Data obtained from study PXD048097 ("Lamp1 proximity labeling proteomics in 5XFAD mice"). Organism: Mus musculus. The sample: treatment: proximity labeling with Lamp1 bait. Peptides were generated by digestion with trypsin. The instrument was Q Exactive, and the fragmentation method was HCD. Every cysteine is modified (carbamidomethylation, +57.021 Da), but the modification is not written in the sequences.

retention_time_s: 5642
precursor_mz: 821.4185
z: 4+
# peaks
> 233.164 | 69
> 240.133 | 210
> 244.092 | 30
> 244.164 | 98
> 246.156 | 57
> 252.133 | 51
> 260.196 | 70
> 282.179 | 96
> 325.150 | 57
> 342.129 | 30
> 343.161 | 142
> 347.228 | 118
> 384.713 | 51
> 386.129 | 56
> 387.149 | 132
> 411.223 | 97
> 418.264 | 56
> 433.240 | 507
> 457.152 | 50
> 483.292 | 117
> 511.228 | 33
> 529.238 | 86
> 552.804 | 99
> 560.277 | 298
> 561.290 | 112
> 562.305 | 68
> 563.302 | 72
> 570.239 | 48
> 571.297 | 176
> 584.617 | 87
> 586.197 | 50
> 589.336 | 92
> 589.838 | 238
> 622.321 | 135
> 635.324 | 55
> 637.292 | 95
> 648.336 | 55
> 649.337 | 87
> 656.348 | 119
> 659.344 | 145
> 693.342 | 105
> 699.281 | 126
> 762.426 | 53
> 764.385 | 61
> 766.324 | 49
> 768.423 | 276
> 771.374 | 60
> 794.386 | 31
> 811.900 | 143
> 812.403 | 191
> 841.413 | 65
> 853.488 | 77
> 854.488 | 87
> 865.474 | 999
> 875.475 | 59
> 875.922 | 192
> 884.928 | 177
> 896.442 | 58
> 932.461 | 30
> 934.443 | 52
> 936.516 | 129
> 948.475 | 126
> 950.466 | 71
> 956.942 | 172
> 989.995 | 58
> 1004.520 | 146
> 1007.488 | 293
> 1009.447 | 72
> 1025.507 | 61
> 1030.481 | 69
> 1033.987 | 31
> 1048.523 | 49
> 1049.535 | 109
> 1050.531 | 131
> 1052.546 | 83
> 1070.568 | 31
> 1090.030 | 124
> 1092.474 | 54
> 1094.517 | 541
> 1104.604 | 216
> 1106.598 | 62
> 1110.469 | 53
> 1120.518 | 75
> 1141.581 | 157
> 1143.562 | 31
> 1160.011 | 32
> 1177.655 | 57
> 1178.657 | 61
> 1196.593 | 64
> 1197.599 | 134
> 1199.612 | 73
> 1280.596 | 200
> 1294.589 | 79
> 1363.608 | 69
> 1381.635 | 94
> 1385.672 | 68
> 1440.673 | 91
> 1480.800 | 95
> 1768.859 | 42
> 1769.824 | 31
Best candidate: LPEDDEPPARPPAPAGASPLAEPAAPPSTPAAPK (0.90)
PTMs: none | Chemical formula: C146H228N38O48 | Theoretical neutral mass: 3281.6568 Da | Precursor mass error: -3.6 ppm | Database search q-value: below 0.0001 | Stretches of unproven order: L1-D5, P7-R10, P11-A13, P14-A17, P19-L20, P23-A24, P27-T29, P30-A32, P33-K34
Assigned peaks: y9 at 865.474, y9++ at 433.240, y8 at 768.423, y12 at 1104.604, int(APA) at 240.133, b18-H2O++ at 875.922, b18++ at 884.928, y10 at 936.516, b6 at 699.281, b22++ at 1090.030, y5 at 483.292, b13++ at 693.342, y12++ at 552.804, y2 at 244.164, int(PLAE) at 411.223, int(PLA) at 282.179, b10 at 1120.518, b13 at 1385.672, b17++ at 841.413, b21++ at 1025.507, b20++ at 989.995, y8++ at 384.713, int(PEDD) at 457.152, int(PEDDE) at 586.197, b5 at 570.239, b18 at 1768.859, int(PED) at 342.129